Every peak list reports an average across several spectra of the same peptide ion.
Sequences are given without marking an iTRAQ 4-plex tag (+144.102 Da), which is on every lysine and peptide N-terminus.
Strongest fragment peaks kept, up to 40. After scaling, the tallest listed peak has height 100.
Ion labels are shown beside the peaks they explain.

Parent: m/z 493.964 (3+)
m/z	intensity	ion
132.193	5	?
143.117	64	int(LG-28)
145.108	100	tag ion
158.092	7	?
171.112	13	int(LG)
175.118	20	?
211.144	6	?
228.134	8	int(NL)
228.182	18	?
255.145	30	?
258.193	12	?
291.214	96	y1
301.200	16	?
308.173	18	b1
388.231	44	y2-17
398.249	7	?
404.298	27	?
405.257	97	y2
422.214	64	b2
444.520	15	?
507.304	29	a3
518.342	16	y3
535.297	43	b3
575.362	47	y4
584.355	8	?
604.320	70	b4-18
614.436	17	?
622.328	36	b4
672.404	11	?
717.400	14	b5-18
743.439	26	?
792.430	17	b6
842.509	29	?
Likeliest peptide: YNLSLGLGLNK, probability 99%
Molecular formula: C62[13C]6H114N16[15N]2O18
Calculated mass: 1478.8700 Da
Explained intensity: 75%
Backbone bonds with an ion: 9 of 10
Taxon: Arabidopsis thaliana
Order taken from the database: L5-G6

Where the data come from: The biological source of the sample is Arabidopsis thaliana. Dissociation method: HCD.